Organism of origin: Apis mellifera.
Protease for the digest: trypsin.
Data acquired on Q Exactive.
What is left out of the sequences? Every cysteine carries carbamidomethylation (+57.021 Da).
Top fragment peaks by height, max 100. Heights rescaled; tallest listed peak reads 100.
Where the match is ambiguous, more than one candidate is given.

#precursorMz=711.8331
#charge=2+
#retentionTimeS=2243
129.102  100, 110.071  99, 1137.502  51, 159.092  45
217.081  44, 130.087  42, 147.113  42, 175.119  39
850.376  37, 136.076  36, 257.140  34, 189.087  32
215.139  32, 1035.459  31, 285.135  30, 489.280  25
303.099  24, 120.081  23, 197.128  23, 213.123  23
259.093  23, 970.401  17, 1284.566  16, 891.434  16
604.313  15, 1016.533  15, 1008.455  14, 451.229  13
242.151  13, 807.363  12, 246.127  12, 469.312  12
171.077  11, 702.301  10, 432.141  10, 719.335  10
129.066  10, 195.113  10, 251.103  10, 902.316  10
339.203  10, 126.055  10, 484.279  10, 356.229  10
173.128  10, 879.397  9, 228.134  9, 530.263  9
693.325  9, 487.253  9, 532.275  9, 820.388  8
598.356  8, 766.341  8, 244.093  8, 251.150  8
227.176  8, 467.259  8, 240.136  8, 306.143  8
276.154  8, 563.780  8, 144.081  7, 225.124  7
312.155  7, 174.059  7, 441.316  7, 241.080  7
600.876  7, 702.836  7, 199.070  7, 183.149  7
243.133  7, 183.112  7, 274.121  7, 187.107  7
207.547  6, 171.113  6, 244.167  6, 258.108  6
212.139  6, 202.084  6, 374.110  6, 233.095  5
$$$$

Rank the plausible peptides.
SEIDKMDDVGWK, probability 99%

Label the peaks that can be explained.
ion	m/z
y1-H2O	129.10
immonium W	159.09
b2	217.08
y1-NH3	130.09
y1	147.11
y7	850.38
a2	189.09
y4	489.28
y5	604.31
y6-NH3	702.30
y6	719.34
b3-H2O	312.16
b2-H2O	199.07